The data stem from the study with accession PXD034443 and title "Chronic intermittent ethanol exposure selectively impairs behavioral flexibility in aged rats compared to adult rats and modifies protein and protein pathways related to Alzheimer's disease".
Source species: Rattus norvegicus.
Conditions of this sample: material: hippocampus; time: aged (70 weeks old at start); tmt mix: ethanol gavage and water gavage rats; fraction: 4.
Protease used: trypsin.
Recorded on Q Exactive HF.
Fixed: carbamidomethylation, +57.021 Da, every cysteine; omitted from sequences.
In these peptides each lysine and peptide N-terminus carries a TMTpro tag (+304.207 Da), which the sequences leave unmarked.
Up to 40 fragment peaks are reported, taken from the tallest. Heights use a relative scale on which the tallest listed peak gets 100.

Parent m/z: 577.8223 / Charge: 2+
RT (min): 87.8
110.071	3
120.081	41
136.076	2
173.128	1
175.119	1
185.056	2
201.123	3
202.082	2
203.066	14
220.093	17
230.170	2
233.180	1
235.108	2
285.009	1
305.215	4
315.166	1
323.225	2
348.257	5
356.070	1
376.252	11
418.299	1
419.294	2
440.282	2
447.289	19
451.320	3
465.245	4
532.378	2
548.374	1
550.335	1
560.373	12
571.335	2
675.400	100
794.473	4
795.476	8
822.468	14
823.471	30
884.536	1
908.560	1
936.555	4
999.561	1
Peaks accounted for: 220.093 = y2 +SN; 376.252 = b1 +A; 447.289 = b2 +A; 560.373 = b3 +I; 675.400 = b4 +D; 822.468 = b5 +F; 202.082 = y2-H2O; 203.066 = y2-NH3; 315.166 = y3-H2O; 348.257 = a1; 419.294 = a2; 532.378 = a3; 794.473 = a5; 173.128 = int. LS-CO; 201.123 = int. LS; 120.081 = imm F; 305.215 = whole tag
Top candidate: AAIDFLSN, near certain, 99%
Modifications: only the fixed ones | Calculated mass: 1153.6304 Da | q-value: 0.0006